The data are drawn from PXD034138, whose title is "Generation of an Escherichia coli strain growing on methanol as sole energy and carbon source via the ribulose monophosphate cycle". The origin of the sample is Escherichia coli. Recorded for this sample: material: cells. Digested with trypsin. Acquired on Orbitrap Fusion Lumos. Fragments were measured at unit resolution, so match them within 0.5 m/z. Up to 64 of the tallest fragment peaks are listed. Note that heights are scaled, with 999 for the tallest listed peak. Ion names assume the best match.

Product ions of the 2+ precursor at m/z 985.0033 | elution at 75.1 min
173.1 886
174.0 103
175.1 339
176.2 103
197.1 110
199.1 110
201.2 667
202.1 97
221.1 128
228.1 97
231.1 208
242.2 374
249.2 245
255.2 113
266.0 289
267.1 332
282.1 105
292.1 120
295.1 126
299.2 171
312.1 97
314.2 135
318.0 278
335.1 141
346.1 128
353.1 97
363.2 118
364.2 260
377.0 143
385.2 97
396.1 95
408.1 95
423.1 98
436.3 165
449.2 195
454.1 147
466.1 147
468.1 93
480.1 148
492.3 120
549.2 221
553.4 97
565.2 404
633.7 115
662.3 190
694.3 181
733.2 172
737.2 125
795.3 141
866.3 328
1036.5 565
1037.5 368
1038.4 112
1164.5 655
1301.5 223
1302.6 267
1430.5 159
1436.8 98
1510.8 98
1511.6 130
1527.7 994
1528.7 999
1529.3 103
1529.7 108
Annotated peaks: y1 at 175.1 | y2 at 335.1 | y3 at 466.1 | y4 at 565.2 | y5 at 694.3 | y6 at 795.3 | y7 at 866.3 | y9 at 1036.5 | y10 at 1164.5 | y11 at 1301.5 | y12 at 1430.5 | y13 at 1527.7 | b2 at 201.2 | b3 at 314.2 | y2-NH3 at 318.0 | y3-NH3 at 449.2 | a2 at 173.1 | y9 13C at 1037.5 | y13 13C at 1528.7
Interpretation: SLLKPEHQGLATEVMC[+57.0215]R
How sure: very strong, 99%
Alternative assignments: none
Calculated monoisotopic mass: 1967.9921 Da; Error: -0.0 ppm; Explained intensity: 54%; Bond coverage: 14 of 16; From protein: Selenide, water dikinase (selD, P66794); Taxon: Escherichia coli